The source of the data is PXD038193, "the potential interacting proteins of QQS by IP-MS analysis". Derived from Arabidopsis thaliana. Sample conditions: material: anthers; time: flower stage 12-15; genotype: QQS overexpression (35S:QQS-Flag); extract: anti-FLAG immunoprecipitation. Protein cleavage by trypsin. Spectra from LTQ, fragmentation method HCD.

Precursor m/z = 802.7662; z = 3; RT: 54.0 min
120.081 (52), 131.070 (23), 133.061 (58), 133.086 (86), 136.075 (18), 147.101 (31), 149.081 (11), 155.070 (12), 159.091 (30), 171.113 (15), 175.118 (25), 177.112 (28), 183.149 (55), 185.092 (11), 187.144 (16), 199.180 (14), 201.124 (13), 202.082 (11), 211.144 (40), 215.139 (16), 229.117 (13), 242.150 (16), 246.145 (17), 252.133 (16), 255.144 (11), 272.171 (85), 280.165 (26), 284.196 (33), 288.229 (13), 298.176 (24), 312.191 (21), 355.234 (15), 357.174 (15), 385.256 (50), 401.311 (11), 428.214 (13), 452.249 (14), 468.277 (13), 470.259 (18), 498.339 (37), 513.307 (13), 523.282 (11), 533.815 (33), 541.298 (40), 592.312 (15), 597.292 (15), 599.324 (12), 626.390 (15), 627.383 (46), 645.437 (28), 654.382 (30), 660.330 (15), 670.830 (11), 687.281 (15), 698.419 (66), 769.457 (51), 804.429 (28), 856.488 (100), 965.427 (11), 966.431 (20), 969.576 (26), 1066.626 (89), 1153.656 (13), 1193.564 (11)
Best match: LGIADAIWNGGANSPLSAAEILPR - 99%
Molecular formula: C107H172N30O33 | Calculated monoisotopic mass: 2405.2703 Da | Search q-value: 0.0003 | Order not fixed by the main ion series: L1-G2, W8-N13
What each peak is:
  856.488 y8
  1066.626 y10
  272.171 y2
  698.419 y6
  183.149 int. PL-CO
  769.457 y7
  385.256 y3
  627.383 y5
  541.298 b6
  211.144 int. PL
  498.339 y4
  284.196 b3
  533.815 y10²⁺
  159.091 immonium W
  654.382 b7
  969.576 y9
  280.165 int. SPL-H2O
  175.118 y1
  298.176 int. SPL
  470.259 b5
  242.150 int. GIA
  171.113 b2
  355.234 b4
  626.390 a7
  357.174 int. GIAD
  452.249 b5-H2O
  1153.656 y11
  201.124 int. LS
  255.144 y2-NH3
  185.092 int. SP
  523.282 b6-H2O
  202.082 int. NS